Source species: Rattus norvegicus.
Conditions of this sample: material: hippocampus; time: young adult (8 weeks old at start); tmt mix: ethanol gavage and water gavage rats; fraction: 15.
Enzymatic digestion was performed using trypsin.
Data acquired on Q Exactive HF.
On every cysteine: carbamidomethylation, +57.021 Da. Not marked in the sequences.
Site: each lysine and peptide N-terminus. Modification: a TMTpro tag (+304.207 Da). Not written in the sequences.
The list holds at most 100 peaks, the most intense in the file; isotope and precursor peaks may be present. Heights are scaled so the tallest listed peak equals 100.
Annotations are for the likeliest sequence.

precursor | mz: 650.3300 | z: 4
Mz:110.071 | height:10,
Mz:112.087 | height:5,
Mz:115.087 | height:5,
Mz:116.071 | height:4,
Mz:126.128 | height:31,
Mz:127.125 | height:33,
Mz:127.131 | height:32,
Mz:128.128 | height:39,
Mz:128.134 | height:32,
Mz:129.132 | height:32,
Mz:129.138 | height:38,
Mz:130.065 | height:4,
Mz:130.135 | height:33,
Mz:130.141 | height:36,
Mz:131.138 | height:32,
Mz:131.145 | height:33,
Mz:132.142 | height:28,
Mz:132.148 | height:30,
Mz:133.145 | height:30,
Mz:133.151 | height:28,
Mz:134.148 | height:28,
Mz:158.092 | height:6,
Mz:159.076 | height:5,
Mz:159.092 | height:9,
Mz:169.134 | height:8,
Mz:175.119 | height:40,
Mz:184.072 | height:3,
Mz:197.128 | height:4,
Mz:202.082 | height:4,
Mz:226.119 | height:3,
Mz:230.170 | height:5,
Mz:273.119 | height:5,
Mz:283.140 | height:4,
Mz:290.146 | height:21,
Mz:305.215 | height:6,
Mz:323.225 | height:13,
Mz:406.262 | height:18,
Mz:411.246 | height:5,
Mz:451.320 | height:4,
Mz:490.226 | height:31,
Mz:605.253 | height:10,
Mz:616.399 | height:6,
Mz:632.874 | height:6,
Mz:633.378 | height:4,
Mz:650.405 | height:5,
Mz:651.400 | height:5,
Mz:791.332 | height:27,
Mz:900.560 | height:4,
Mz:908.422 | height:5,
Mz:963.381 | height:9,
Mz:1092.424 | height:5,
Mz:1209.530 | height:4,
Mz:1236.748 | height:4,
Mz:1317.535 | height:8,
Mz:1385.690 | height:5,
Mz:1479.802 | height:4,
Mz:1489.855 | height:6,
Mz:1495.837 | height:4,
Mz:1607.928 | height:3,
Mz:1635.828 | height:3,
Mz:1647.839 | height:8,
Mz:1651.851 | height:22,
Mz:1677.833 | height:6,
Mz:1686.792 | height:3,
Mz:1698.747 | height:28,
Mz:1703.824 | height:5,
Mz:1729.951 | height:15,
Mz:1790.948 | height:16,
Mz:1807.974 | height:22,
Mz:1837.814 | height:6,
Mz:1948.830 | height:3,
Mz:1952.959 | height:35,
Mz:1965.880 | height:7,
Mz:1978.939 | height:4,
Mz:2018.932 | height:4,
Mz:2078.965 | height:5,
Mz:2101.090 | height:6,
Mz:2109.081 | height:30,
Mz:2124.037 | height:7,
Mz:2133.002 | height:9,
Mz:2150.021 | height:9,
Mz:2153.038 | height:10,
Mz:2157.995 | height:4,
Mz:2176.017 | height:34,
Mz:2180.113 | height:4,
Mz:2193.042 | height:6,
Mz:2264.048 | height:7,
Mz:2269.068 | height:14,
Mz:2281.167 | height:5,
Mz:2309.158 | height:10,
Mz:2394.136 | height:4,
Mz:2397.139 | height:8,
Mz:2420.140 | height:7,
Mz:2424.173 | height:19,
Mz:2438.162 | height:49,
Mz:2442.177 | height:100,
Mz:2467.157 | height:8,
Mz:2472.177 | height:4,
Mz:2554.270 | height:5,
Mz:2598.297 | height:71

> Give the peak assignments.
y1 +R: 175.12
y2 +D: 290.15
y4 +AE: 490.23
y5 +D: 605.25
y6 +W: 791.33
y8 +GD: 963.38
y9 +E: 1092.42
y11 +PQ: 1317.54
y14 +PQR: 1698.75
y18: 2193.04
b1 +T: 406.26
b3 +PL: 616.40
b5 +QR: 900.56
b13: 1807.97
b15 +WD: 2109.08
b16 +A: 2180.11
b17 +E: 2309.16
b18 +D: 2424.17
y1-NH3: 158.09
y2-NH3: 273.12
y15-NH3: 1837.81
y16-NH3: 1965.88
y17-NH3: 2078.97
y18-NH3: 2176.02
b8-NH3^2: 632.87
b10-NH3: 1489.86
b13-NH3: 1790.95
a17: 2281.17
p: 2598.30
int PQ: 226.12
Imm-R-NH3: 112.09
Imm-W: 159.09
intact tag: 305.22
reporter ion: 126.13
reporter ion: 127.13
reporter ion: 127.13
reporter ion: 128.13
reporter ion: 128.13
reporter ion: 129.13
reporter ion: 129.14
reporter ion: 130.14
reporter ion: 130.14
reporter ion: 131.14
reporter ion: 131.15
reporter ion: 132.14
reporter ion: 132.15
reporter ion: 133.15
reporter ion: 133.15
reporter ion: 134.15
b8-NH3^2+i: 633.38

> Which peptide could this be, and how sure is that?
1. TPLQRPQRPQEGDWDAEDR: very high

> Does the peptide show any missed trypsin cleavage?
None were missed.

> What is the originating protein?
PHD and RING finger domain-containing protein 1 (Phrf1, Q63625), residues 1435 to 1453.

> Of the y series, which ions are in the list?
y1, y2, y4, y5, y6, y8, y9, y11, y14 and y18.

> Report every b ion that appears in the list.
b1, b3, b5, b13, b15, b16, b17 and b18.